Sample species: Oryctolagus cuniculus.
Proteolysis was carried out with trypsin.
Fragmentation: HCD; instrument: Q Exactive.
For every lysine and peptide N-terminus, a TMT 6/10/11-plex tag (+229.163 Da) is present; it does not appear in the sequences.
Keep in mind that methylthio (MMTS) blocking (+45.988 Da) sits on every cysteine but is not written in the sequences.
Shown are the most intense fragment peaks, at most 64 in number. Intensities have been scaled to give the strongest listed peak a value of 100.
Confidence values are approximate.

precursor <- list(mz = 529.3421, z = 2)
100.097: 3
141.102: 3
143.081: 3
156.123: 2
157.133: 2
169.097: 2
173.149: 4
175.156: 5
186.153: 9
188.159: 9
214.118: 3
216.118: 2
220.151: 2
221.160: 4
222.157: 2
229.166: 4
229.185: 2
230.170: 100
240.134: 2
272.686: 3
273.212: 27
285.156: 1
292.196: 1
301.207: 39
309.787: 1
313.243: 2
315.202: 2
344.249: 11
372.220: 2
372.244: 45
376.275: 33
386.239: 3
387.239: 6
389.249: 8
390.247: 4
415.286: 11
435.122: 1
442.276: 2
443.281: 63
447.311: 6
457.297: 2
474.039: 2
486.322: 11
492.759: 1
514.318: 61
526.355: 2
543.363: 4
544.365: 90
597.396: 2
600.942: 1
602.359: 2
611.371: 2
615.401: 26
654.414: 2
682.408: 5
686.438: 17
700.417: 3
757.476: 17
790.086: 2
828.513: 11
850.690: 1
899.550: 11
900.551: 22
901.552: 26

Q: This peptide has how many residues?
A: 7 residues in total.

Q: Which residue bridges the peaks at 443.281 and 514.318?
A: Difference 71.037, in line with alanine (A) (residue mass 71.037).

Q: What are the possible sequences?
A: AAAAPAK [firm, 99%]

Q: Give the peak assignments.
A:
whole tag: 230.170
y3: 544.365
b3: 443.281
b4: 514.318
b2: 372.244
b1: 301.207
y1: 376.275
a1: 273.212
y4: 615.401
y5: 686.438
y6: 757.476
a4: 486.322
a2: 344.249
a3: 415.286
y2: 447.311
b6: 682.408
AAA internal: 214.118
AP-CO internal: 141.102
AA internal: 143.081
AP internal: 169.097
b5: 611.371
a6: 654.414
y3-H2O: 526.355
AAP internal: 240.134

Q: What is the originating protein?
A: Large ribosomal subunit protein uL10 (RPLP0, G1SPK4), residues 292 to 298; the same sequence is also encoded elsewhere (other genes: 1).

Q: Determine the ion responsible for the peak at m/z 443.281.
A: The peak at m/z 443.281 comes from b3, that is, the first 3 residues (AAA), charge 1+.

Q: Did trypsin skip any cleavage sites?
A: It has none.